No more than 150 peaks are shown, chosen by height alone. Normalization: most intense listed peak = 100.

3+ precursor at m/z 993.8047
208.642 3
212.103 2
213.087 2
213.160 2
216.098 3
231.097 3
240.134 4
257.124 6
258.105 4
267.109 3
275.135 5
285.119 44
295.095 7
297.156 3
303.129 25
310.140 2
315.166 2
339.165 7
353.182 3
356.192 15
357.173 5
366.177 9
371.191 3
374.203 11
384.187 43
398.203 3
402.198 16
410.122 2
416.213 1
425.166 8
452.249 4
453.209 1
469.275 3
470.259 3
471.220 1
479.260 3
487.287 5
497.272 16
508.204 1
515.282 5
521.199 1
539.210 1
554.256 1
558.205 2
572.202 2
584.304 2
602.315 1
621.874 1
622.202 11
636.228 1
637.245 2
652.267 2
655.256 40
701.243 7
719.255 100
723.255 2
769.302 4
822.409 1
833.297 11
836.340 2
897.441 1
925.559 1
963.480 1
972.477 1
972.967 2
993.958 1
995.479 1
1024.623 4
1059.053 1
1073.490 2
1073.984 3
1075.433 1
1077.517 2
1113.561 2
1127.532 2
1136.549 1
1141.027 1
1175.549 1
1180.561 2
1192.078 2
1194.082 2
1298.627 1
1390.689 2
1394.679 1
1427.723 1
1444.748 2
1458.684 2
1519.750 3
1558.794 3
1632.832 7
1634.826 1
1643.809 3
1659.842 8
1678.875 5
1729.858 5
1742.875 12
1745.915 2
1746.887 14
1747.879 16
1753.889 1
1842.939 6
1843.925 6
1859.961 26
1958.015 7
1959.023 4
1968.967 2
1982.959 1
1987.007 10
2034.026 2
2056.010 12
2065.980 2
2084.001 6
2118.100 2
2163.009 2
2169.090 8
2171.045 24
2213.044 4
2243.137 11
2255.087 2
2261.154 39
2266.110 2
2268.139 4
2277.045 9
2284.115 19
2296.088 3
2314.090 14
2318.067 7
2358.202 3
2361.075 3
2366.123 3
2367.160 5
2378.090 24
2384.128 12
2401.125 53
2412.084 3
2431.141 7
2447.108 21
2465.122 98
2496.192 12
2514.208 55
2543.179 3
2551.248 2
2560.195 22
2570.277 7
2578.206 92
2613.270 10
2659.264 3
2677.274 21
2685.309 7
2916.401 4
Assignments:
- y2 +M[Oxidation]E, 295.095
- y3 +D, 410.122
- y5 +PD, 622.202
- y6 +P, 719.255
- y7 +N, 833.297
- y9 +EI, 1075.433
- y12 +RKV, 1458.684
- y14 +GK, 1643.809
- y14²⁺, 822.409
- y15 +V, 1742.875
- y17²⁺ +SD, 972.967
- y18 +W[Dioxidation], 2163.009
- y19 +N, 2277.045
- y20 +T, 2378.090
- y21 +S, 2465.122
- y22 +L, 2578.206
- y23 +V, 2677.274
- b4, 303.129
- b5 +V, 402.198
- b6 +L, 515.282
- b7 +S, 602.315
- b19, 2034.026
- b21 +IN, 2261.154
- b22 +P, 2358.202
- b24 +PD, 2570.277
- b25 +D, 2685.309
- y2-CH4SO, 231.097
- y5-CH4SO, 558.205
- y6-CH4SO, 655.256
- y6-H2O, 701.243
- y7-CH4SO, 769.302
- y15-CH4SO, 1678.875
- y18-NH3²⁺, 1073.490
- y19-CH4SO, 2213.044
- y20-CH4SO, 2314.090
- y20-NH3, 2361.075
- y21-CH4SO, 2401.125
- y21-H2O, 2447.108
- y22-CH4SO, 2514.208
- y22-H2O, 2560.195
- y23-CH4SO, 2613.270
- y23-H2O, 2659.264
- b4-H2O, 285.119
- b5-H2O, 384.187
- b6-H2O, 497.272
- b7-H2O, 584.304
- b21-H2O, 2243.137
- a4, 275.135
- a5, 374.203
- a6, 487.287
- precursor-CH4SO³⁺, 972.477
- internal NP, 212.103
- internal PD, 213.087
- internal VL, 213.160
- internal TN, 216.098
- internal PPD, 310.140
- internal GGTV, 315.166
- internal LSTN, 416.213
- internal PPDD, 425.166
- internal STNW[Dioxidation], 521.199
- internal PPDDM[Oxidation], 572.202
- y18-NH3²⁺ 13C, 1073.984
Peptide call: SGGTVLSTNW[Dioxidation]SDVGKRKVEINPPDDM[Oxidation]E (confidence 0.80) or another sequence or form (confidence 0.20)
Precursor neutral mass: 2978.392 Da

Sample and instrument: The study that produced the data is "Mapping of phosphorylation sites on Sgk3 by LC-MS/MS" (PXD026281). The sample was sourced from Homo sapiens. Experimental condition: strain: HEK 293T cells (expression host); material: purified recombinant Sgk3 protein; extract: GluC digest. Protein digestion was performed with Glu-C. MS used: Q Exactive. Note that fragments of known charge are reported as if singly charged.